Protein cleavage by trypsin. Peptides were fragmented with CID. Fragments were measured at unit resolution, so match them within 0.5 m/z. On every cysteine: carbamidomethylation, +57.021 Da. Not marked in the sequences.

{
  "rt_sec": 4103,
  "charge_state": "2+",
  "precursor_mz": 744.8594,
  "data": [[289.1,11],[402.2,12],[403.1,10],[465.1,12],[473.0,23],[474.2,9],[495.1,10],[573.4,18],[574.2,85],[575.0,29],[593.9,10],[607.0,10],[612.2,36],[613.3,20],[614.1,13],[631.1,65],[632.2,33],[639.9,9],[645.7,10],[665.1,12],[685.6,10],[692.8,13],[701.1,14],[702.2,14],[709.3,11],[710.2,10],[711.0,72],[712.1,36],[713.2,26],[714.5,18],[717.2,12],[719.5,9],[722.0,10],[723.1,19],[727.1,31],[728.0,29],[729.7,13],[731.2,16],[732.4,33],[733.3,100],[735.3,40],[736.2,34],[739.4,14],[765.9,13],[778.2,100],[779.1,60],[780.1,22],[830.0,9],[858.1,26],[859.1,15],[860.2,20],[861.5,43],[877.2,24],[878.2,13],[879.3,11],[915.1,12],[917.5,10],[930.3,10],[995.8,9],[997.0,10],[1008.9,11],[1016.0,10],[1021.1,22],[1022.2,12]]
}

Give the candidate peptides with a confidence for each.
FDYDAVFGTALNR, probability 0.99

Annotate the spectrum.
y2 289.1; y3 402.2; y4 473.0; y4 isotope 474.2; y5 574.2; y5 isotope 575.0; b5-H2O 593.9; b5 612.2; y6 631.1; y6 isotope 632.2; b6 711.0; b6 isotope 712.1; y7 778.2; y7 isotope 779.1; b7 858.1; b7 isotope 859.1; y8 877.2; y8 isotope 878.2; y9-H2O 930.3

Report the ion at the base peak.
m/z 778.2, ion y7, the last 7 residues (FGTALNR), charge 1+.